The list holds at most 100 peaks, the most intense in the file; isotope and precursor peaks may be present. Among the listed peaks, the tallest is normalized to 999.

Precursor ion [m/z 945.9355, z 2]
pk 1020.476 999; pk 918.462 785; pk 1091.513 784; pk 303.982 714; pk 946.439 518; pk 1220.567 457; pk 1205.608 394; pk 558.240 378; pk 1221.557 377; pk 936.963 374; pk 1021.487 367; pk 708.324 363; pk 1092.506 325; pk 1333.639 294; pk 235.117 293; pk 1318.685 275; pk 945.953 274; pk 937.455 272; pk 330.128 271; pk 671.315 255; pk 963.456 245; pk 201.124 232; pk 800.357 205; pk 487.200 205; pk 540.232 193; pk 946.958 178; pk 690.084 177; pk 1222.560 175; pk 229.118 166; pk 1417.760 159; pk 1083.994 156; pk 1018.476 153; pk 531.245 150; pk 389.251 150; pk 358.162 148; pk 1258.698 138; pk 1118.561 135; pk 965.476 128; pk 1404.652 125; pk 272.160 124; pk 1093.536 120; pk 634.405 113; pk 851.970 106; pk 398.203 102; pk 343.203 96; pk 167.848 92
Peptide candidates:
  DLEEALEAGGC(+57.02)DLETLR, high
Formula: C77H127N21O32S; Calculated monoisotopic mass: 1889.8677 Da; Mass error: -5.9 ppm; Explained intensity: 45%; Bond coverage: 9 of 16; Observed mass: 1889.856 Da
Assignments: 389.251 y3 +TLR, 963.456 y8, 1020.476 y9 +G, 1091.513 y10 +A, 1220.567 y11 +E, 1333.639 y12 +L, 229.118 b2 +DL, 358.162 b3 +E, 487.200 b4 +E, 558.240 b5 +A, 671.315 b6 +L, 800.357 b7 +E, 540.232 b5-H2O, 201.124 a2, 330.128 internal EEA, 1021.487 y9+i, 1092.506 y10+i

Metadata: Material from Bos taurus was analysed. Holstein bull calves were fed a high or moderate plane of nutrition for the first 12 weeks of life. Testes parenchyma proteomes were compared to see how early life nutrition affects testicular development. Experimental condition: material: testes parenchyma. enzyme=trypsin. Fragment spectra were generated by HCD and measured on Q Exactive.